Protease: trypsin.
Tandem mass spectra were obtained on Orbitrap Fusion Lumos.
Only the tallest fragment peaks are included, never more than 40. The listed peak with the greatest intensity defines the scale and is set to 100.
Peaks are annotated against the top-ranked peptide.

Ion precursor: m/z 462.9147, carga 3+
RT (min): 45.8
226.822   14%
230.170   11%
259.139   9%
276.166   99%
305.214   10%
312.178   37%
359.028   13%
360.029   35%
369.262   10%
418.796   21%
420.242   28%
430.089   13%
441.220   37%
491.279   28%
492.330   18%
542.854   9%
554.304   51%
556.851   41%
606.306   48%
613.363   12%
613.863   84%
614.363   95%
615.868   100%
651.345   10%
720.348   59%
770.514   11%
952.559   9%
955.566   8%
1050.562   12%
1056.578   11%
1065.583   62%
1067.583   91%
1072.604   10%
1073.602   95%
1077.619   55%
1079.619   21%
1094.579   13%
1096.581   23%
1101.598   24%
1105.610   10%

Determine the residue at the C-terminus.
It is arginine (R).

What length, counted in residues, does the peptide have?
9 residues in total.

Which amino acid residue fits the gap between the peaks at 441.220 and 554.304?
They sit 113.084 apart, and that matches leucine or isoleucine (L/I) (residue mass 113.084).

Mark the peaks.
312.178 y2 | 441.220 y3 | 554.304 y4 | 420.242 b1 | 491.279 b2 | 606.306 b3 | 720.348 b4 | 305.214 whole tag

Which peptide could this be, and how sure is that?
(tmtpro)-DADNLLQ(deam)HR (99%)